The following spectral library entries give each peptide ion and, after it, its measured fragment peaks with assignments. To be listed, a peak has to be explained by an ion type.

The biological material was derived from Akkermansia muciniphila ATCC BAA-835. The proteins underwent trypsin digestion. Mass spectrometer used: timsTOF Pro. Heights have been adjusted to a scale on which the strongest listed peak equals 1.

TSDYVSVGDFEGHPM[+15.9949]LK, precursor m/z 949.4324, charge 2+
304.114,0.03 b3
439.181,0.05 a4
467.173,0.05 b4
504.282,0.06 y4
548.227,0.01 b5-H2O
566.242,0.06 b5
635.262,0.06 b6-H2O
641.343,0.01 y5
653.261,0.01 b6
698.367,0.03 y6
734.330,0.04 b7-H2O
797.878,0.01 y14++
827.399,0.02 y7
855.378,0.01 y15++
974.470,0.04 y8
1089.506,0.02 y9
1146.523,0.02 y10
1897.857,1.00 p
Estimated confidence: 95%

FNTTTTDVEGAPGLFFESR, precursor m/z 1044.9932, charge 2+
345.159,0.03 b3-H2O
391.188,0.02 y3
446.202,0.05 b4-H2O
464.211,0.03 b4
538.258,0.08 y4
547.257,0.02 b5-H2O
548.238,0.03 b5-NH3
565.260,0.05 b5
685.330,0.10 y5
863.372,0.03 b8-NH3
880.407,0.08 b8
952.487,0.32 y8
1009.439,0.11 b9
1023.526,0.04 y9
1035.990,0.12 p-H2O++
1080.550,0.05 y10
1081.545,0.05 y10 iso1
1137.495,0.04 b11
1209.584,0.03 y11
2088.987,1.00 p
Estimated confidence: 99%

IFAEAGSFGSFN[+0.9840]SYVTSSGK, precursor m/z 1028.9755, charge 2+
291.166,0.05 y3
378.198,0.07 y4
419.190,0.02 int FAEA
433.243,0.04 a4
461.239,0.02 b4
479.245,0.04 y5
514.259,0.02 b5-H2O
532.275,0.04 b5
571.282,0.02 b6-H2O
578.310,0.05 y6
589.294,0.11 b6
658.310,0.01 b7-H2O
676.327,0.03 b7
741.372,0.03 y7
805.386,0.04 b8-H2O
823.397,0.09 b8
828.406,0.02 y8
898.895,0.02 y18++
943.436,0.06 y9
967.444,0.01 b10
1090.502,0.02 y10
1229.543,0.02 b12
1234.558,0.02 y12
2056.939,1.00 p
Estimated confidence: 99%